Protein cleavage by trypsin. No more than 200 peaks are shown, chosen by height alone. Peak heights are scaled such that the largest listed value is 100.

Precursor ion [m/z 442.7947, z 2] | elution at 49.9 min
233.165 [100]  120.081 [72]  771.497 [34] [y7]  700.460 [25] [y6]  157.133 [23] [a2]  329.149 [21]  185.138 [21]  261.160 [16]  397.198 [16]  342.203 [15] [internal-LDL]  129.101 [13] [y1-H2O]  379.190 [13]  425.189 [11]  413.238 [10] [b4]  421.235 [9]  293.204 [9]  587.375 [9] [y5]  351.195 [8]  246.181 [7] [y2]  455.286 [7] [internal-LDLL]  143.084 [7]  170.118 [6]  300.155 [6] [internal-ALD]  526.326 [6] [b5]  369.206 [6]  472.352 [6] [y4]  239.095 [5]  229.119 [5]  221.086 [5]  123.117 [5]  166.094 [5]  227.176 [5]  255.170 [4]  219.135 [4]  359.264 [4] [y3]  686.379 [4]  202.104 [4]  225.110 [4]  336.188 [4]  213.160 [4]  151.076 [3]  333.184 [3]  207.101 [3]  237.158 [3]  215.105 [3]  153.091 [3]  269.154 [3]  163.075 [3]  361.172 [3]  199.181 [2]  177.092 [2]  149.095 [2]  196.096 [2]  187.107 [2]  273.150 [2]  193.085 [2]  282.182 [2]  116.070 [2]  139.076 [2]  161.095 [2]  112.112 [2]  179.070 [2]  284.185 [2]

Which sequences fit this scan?
1. IALDLLVK | 0.99